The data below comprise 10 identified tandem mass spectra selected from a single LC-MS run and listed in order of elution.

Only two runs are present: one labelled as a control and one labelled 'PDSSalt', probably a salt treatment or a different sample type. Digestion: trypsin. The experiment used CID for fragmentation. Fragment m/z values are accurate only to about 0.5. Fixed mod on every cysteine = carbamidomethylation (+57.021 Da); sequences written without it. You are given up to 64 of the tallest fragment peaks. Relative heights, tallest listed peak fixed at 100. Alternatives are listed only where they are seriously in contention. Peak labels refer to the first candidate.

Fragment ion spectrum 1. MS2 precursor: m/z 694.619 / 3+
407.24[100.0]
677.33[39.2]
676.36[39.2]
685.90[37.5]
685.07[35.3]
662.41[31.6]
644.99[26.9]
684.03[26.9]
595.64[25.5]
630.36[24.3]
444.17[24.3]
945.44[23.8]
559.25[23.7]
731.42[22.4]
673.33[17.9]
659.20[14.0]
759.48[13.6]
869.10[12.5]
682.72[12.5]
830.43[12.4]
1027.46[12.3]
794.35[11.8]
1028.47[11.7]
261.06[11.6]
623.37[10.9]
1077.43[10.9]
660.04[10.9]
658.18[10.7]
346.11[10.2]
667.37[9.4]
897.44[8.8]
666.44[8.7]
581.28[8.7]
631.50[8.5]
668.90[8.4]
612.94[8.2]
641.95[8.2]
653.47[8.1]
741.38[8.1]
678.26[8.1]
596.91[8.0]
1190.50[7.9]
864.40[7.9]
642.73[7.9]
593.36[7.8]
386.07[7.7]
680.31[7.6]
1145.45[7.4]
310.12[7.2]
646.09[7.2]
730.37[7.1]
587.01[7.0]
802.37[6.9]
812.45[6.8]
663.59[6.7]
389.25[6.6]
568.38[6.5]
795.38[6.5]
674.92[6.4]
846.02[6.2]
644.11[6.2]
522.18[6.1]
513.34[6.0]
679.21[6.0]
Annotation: [(346.11, "y4"), (623.37, "y7 +GGY"), (680.31, "y8 +G"), (794.35, "y10 +GG"), (593.36, "y15^2"), (674.92, "y16^2 +Y"), (846.02, "y22^2"), (677.33, "b10"), (644.99, "b17^2"), (673.33, "b18^2 +G"), (730.37, "b20^2 +GG"), (869.10, "b23^2 +GGY"), (662.41, "y8-H2O"), (945.44, "b26-H2O^2"), (897.44, "b12 or b24^2"), (663.59, "y8-H2O 13C"), (678.26, "b10 13C"), (795.38, "y10 13C")]
Candidates:
1) GGGGYGGGGGGYGGGGYGGGGGYGGGR	probable
Molecular formula: C86H116N30O32 | Precursor neutral mass: 2080.835 Da | Stretches of unproven order: G1-Y5, G13-Y17, G21-Y23, G24-R27

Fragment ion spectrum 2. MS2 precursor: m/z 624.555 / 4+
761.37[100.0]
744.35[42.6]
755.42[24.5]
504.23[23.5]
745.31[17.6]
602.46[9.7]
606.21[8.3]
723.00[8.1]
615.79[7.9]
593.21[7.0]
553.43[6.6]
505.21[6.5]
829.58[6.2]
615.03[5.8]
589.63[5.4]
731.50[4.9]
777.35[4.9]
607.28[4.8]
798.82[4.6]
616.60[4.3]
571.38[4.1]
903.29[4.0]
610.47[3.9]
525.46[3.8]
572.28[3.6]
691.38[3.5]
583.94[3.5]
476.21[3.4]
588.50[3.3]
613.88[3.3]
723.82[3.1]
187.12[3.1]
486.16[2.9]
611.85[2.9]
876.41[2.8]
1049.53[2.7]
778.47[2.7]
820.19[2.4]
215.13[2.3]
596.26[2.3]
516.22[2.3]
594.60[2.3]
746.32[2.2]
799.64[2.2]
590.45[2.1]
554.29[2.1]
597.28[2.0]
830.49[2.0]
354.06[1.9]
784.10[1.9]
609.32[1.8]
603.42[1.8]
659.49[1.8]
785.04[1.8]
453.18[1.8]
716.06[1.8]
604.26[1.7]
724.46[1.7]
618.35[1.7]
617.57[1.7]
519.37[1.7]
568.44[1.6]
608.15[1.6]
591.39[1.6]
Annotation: [(691.38, "y7"), (1049.53, "y10 +PNF"), (731.50, "y13^2 +FHQ"), (761.37, "y20^3"), (215.13, "b2 +TL"), (829.58, "b14^2"), (187.12, "a2"), (602.46, "b15^3 or y6-H2O"), (723.00, "y19^3 or y13-NH3^2"), (744.35, "b20-H2O^3 or b20-NH3^3"), (755.42, "y20-H2O^3 or y20-NH3^3")]
Candidates:
1) TLDTVHHDDFHQPNFATASITK	confident
Molecular formula: C110H163N31O36 | Precursor neutral mass: 2494.191 Da | Stretches of unproven order: T1-L2, D3-D9, F10-Q12, P13-N14, A16-K22

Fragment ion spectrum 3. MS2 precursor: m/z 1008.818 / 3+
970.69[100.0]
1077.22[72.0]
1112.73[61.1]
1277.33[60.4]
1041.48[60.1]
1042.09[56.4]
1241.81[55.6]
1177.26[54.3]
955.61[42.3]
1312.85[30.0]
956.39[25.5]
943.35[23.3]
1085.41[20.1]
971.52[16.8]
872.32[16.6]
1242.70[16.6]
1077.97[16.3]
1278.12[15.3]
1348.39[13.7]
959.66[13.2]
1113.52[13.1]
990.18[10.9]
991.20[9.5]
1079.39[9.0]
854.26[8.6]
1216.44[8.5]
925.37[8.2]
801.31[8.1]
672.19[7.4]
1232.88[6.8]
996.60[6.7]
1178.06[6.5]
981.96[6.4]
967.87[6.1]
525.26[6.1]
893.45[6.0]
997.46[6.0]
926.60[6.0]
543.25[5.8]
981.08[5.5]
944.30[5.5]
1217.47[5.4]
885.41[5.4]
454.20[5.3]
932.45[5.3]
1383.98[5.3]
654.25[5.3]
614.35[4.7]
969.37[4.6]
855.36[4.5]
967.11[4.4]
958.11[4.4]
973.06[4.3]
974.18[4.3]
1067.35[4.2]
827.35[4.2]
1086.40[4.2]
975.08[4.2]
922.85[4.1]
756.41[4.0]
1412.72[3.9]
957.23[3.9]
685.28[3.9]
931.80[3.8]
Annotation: [(893.45, "y8"), (1079.39, "y10 +AD"), (1216.44, "y11 +H"), (970.69, "y18^2"), (1041.48, "y20^2 +AA"), (1077.22, "y21^2 +A"), (1112.73, "y22^2 +A"), (1177.26, "y23^2 +E"), (1241.81, "y24^2 +E"), (1277.33, "y25^2 +A"), (1312.85, "y26^2 +A"), (1348.39, "y27^2 +A"), (543.25, "b6"), (672.19, "b7 +E"), (801.31, "b8 +E"), (872.32, "b9 +A"), (943.35, "b10 +A"), (1085.41, "b12 +AA"), (614.35, "y6-H2O"), (1412.72, "y13-H2O"), (454.20, "b5-H2O"), (525.26, "b6-H2O"), (654.25, "b7-H2O"), (854.26, "b9-H2O"), (925.37, "b10-H2O"), (1067.35, "b12-H2O"), (855.36, "b9-H2O 13C"), (944.30, "b10 13C"), (1086.40, "b12 13C"), (1217.47, "y11 13C")]
Candidates:
1) EEAAAAEEAAAAPEAVLTLHADNFDDAIAK	probable
Molecular formula: C130H202N34O49 | Precursor neutral mass: 3023.432 Da | Stretches of unproven order: E1-A3, P13-L19, A21-D22, N23-K30

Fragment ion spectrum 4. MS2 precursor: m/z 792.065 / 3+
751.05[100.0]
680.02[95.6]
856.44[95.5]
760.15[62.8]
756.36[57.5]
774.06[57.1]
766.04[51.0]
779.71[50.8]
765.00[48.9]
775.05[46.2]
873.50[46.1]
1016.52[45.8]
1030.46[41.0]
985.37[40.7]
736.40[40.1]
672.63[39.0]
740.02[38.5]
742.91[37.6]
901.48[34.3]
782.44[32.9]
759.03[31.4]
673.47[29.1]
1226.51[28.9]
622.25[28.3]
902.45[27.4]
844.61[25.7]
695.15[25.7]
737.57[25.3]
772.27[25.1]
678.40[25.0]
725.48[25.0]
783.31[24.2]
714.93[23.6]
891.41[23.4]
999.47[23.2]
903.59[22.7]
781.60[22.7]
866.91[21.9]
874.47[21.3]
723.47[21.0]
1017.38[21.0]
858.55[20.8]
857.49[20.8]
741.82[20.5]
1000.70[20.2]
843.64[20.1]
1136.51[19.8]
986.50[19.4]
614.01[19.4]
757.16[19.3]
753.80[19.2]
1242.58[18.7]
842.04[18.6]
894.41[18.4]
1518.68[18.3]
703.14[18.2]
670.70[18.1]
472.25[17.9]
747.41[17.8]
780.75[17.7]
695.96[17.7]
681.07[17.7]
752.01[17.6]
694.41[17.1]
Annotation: [(856.44, "y8"), (985.37, "y9 +E"), (680.02, "y12^2 +PIY"), (736.40, "y13^2 +L"), (844.61, "y15^2 +DT"), (1016.52, "b9"), (1226.51, "b11 +PI"), (614.01, "b11^2"), (695.15, "b12^2 +Y"), (1518.68, "b13 +E"), (760.15, "b13^2"), (751.05, "b13-H2O^2"), (857.49, "y8 13C"), (986.50, "y9 13C"), (1017.38, "b9 13C")]
Candidates:
1) IDAWNSDTLPIYEPGLDEVVK	probable
Molecular formula: C108H164N24O36 | Precursor neutral mass: 2373.173 Da | Stretches of unproven order: I1-S6, D7-T8, P10-I11, P14-K21

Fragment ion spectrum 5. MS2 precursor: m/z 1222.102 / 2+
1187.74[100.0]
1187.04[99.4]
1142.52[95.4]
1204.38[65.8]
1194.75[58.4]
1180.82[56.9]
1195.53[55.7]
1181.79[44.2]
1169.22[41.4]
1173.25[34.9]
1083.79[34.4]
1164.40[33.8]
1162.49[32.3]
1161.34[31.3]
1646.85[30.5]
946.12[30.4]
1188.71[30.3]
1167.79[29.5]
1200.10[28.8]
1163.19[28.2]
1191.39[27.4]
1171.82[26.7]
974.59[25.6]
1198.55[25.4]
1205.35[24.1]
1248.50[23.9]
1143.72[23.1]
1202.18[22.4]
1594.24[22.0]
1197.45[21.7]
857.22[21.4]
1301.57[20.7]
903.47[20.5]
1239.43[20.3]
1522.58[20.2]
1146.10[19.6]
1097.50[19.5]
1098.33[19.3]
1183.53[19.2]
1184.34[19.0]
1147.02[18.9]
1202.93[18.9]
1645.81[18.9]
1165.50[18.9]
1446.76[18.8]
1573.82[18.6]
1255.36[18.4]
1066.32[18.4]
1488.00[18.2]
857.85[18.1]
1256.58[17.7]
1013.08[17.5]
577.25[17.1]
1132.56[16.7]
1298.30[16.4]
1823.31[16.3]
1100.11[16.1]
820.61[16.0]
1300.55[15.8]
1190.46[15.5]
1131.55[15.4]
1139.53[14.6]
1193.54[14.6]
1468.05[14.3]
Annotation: [(577.25, "y5"), (903.47, "y9"), (974.59, "y10 +A"), (1142.52, "y12 +PA"), (1301.57, "b12"), (1143.72, "y12 13C")]
Candidates:
1) ENLDLSDLNSSLPAAAAALSAEDR	probable
Molecular formula: C101H167N29O41 | Precursor neutral mass: 2442.189 Da | Stretches of unproven order: E1-L12, P13-A14, A16-L19, S20-R24

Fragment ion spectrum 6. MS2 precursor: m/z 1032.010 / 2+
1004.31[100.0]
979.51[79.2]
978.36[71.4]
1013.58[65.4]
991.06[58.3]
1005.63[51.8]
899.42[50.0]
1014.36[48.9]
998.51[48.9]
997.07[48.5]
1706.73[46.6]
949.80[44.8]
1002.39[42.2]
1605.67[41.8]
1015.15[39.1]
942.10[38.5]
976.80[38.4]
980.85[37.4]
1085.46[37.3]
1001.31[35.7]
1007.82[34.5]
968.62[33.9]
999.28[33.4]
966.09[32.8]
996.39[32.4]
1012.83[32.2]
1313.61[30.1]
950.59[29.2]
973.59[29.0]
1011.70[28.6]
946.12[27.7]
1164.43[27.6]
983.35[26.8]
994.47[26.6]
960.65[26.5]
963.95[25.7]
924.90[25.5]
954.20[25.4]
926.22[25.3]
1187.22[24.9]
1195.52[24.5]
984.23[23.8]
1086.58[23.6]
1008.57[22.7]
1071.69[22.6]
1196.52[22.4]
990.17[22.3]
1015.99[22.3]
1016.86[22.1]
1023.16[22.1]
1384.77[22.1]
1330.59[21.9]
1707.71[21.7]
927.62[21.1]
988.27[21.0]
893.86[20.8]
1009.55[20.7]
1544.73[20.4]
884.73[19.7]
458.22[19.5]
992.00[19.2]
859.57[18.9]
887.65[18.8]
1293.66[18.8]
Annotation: [(458.22, "y4"), (899.42, "y8"), (1085.46, "y9 +W"), (1313.61, "y11 +DL"), (1384.77, "y12 +A"), (1544.73, "y13 +C"), (893.86, "y15^2 +EL"), (978.36, "b8"), (1164.43, "b9 +W"), (1605.67, "b13"), (1706.73, "b14 +T"), (1023.16, "prec-H2O^2"), (1086.58, "y9 13C"), (1707.71, "b14 13C")]
Candidates:
1) FEELCADLWEQALTPIK	confident
Molecular formula: C94H143N21O29S | Precursor neutral mass: 2062.005 Da | Stretches of unproven order: F1-E2, E3-L4, D7-L8, E10-L13, P15-K17

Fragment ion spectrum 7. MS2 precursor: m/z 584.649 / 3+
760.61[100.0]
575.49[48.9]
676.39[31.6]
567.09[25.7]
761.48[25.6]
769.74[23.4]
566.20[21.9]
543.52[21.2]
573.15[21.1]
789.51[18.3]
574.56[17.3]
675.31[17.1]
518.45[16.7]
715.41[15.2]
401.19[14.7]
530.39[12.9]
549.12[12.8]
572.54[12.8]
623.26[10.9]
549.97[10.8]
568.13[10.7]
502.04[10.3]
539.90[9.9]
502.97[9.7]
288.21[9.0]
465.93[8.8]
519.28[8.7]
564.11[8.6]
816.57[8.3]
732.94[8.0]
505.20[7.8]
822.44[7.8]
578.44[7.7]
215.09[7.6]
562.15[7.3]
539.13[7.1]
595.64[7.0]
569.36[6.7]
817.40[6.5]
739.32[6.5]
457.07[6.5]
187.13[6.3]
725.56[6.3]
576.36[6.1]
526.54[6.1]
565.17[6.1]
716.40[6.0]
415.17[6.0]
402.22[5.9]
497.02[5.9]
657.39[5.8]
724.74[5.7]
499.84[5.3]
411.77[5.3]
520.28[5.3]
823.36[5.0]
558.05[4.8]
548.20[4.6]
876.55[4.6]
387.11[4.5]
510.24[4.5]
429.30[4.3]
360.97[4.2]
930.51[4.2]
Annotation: [(288.21, "y2 +IR"), (401.19, "y3 +L"), (715.41, "y6 +ENA"), (816.57, "y7 +T"), (930.51, "y8 +N"), (465.93, "y8^2"), (769.74, "y13^2"), (215.09, "b2 +TL"), (415.17, "b4 +AE"), (562.15, "b5 +F"), (675.31, "b6 +L"), (822.44, "b7 +F"), (411.77, "b7^2"), (676.39, "b12^2"), (732.94, "b13^2 +L"), (789.51, "b14^2 +I"), (530.39, "y9-H2O^2"), (760.61, "y13-H2O^2"), (657.39, "b6-H2O"), (187.13, "a2"), (716.40, "y6 13C"), (823.36, "b7 13C")]
Candidates:
1) TLAEFLFNTENALIR	confident
Molecular formula: C80H126N20O24 | Precursor neutral mass: 1750.925 Da | Stretches of unproven order: T1-L2, A3-E4, E10-A12

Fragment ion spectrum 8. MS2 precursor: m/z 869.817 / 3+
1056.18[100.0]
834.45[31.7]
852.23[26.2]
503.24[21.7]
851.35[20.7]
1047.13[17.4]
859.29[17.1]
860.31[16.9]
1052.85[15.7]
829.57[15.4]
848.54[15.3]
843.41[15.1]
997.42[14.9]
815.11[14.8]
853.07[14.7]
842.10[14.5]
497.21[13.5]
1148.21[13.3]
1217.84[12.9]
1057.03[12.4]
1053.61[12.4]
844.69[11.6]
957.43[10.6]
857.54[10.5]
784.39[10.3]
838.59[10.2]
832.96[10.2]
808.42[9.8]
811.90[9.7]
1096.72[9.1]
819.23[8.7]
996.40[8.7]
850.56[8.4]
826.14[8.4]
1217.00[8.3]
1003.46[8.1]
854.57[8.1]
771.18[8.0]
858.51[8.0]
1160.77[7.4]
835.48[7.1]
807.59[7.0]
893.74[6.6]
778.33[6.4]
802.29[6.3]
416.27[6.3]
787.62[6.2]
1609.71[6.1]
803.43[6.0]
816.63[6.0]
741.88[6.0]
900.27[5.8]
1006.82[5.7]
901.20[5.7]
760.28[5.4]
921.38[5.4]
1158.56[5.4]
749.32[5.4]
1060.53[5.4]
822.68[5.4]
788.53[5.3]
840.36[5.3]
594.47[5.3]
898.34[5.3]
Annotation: [(416.27, "y3 +QLR"), (503.24, "y4 +S"), (957.43, "y18^2"), (1056.18, "y20^2 +PT"), (1148.21, "y22^2 +AI"), (497.21, "b5"), (594.47, "b6 +P"), (921.38, "b9 +TII"), (996.40, "b20^2"), (1096.72, "b22^2 +IS"), (1160.77, "b23^2 +Q"), (1217.00, "b24^2 +L"), (741.88, "y14-H2O^2"), (1047.13, "y20-H2O^2"), (787.62, "b16-H2O^2"), (808.42, "b8 or y15^2")]
Candidates:
1) ALQAIPTIIADNAALDSAELISQLR	probable
Molecular formula: C114H195N31O38 | Precursor neutral mass: 2606.429 Da | Stretches of unproven order: A1-Q3, A4-I5, A10-L20

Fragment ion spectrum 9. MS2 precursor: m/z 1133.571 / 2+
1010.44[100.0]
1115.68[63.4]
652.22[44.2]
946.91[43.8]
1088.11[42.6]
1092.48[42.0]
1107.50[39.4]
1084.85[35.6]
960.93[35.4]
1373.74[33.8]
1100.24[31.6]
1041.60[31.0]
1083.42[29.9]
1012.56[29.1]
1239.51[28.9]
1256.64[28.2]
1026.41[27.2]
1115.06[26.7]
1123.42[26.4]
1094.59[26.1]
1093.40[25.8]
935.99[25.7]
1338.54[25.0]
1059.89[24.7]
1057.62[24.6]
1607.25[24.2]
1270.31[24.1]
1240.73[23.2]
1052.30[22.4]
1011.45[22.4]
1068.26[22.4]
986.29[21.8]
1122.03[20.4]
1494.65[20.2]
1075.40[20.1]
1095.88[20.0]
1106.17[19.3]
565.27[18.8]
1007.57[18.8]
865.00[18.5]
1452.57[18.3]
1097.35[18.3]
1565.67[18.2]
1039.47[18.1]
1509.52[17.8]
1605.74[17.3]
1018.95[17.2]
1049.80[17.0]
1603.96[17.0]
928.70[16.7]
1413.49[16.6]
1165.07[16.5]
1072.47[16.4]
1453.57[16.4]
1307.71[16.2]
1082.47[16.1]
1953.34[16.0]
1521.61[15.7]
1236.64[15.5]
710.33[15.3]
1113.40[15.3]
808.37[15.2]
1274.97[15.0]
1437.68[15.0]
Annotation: [(565.27, "y5"), (652.22, "y6 +S"), (1010.44, "y10"), (1123.42, "y11 +I"), (1236.64, "y12 +L"), (1452.57, "y14 +DT"), (946.91, "y18^2"), (1256.64, "b11"), (1565.67, "y15-H2O"), (1012.56, "b9-H2O or y19^2"), (1011.45, "y10 13C"), (1453.57, "y14 13C")]
Candidates:
1) EIMPVLMDTLISSLASSSSER	probable
Molecular formula: C95H164N24O35S2 | Precursor neutral mass: 2265.127 Da | Stretches of unproven order: E1-M3, P4-M7, D8-T9, S12-A15, S17-R21

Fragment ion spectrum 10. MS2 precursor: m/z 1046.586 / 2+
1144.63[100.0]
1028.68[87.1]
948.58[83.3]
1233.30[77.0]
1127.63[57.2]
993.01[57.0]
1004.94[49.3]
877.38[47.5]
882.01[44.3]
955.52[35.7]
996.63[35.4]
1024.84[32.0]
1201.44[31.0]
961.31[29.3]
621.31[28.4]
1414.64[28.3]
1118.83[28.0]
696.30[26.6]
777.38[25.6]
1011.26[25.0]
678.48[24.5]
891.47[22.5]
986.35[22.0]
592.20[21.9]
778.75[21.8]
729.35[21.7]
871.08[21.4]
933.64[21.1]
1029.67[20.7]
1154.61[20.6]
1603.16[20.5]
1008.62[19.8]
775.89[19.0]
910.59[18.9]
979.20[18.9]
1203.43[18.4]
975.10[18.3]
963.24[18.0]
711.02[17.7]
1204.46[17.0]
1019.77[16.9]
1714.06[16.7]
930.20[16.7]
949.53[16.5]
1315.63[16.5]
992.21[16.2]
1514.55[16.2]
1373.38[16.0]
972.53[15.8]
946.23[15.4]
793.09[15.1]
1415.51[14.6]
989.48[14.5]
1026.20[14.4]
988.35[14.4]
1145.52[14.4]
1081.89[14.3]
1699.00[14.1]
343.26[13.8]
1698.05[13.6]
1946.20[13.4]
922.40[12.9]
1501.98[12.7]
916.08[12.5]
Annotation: [(621.31, "y5"), (678.48, "y6 +G"), (777.38, "y7 +V"), (891.47, "y8 +N"), (948.58, "y9 +G"), (1144.63, "b10"), (1201.44, "b11 +G"), (1315.63, "b12 +N"), (1414.64, "b13 +V"), (1698.05, "b16 +GLI"), (1946.20, "b18 +FT"), (949.53, "y9 13C"), (1145.52, "b10 13C"), (1415.51, "b13 13C"), (1699.00, "b16 13C")]
Candidates:
1) DFLELSNLLVGNVGLIFTK	probable
Molecular formula: C98H158N22O28 | Precursor neutral mass: 2091.157 Da | Stretches of unproven order: D1-V10, F17-T18